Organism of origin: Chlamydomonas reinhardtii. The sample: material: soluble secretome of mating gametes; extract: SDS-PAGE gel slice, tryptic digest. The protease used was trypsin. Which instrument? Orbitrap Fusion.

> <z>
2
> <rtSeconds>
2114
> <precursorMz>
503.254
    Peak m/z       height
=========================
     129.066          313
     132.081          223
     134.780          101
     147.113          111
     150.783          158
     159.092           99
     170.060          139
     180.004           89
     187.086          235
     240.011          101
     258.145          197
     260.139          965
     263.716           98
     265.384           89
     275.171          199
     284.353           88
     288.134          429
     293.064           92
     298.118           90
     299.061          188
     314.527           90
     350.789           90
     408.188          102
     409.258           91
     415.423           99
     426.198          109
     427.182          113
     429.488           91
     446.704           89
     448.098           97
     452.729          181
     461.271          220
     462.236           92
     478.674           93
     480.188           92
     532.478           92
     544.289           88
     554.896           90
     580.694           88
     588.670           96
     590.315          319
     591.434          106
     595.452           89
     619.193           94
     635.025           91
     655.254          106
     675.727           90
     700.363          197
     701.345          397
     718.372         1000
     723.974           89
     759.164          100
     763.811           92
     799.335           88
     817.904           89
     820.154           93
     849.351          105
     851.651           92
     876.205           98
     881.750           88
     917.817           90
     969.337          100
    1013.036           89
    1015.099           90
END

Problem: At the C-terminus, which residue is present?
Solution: K (lysine).

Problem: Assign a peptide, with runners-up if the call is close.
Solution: TWQESVQK 99%

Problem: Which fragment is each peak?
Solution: y1 = 147.113 | immonium W = 159.092 | y2-NH3 = 258.145 | a2 = 260.139 | y2 = 275.171 | b2 = 288.134 | y7 2+ = 452.729 | y4 = 461.271 | y5 = 590.315 | y6-H2O = 700.363 | y6-NH3 = 701.345 | y6 = 718.372

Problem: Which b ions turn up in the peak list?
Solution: b2.

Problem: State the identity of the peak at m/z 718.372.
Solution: Peak m/z 718.372 -> y6: the last 6 residues (QESVQK), charge 1+.

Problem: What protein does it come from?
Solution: Carbamoyl phosphate synthase arginine-specific large chain, chloroplastic (CHLRE_08g358580v5, A0A2K3DGA4), residues 470 to 477.